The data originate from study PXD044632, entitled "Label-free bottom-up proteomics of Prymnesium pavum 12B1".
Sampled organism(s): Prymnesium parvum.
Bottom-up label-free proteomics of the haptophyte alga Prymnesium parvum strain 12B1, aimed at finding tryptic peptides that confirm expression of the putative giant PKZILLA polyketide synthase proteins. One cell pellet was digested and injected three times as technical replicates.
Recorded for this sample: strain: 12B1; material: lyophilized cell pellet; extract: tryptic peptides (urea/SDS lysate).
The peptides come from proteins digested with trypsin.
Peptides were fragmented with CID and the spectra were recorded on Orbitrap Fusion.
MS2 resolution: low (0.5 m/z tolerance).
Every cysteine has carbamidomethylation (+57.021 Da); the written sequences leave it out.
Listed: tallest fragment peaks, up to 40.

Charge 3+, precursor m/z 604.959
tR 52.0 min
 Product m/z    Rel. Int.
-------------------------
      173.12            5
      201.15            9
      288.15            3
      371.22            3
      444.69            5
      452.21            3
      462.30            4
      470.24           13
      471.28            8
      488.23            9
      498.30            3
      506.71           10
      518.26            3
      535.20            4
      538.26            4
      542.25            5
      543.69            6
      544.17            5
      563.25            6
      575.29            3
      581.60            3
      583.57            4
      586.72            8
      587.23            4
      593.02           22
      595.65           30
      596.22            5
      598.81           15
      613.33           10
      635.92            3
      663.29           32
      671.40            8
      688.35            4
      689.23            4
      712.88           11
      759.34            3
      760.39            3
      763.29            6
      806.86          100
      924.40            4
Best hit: SISTVEAIKEM(ox)GADM(ox)AK 0.90
Monoisotopic mass: 1811.8645 Da
Share of listed intensity explained: 58%
Cleavages seen: 7 of 16
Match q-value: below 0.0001
Organism: Prymnesium parvum
Peak annotations:
506.71	y9++
563.25	y10++ +I
598.81	y11++ +A
663.29	y12++ +E
712.88	y13++ +V
763.29	y14++ +T
806.86	y15++ +S
201.15	b2 +SI
288.15	b3 +S
488.23	b5 +TV
688.35	b7 +EA
371.22	b4-H2O
470.24	b5-H2O
173.12	a2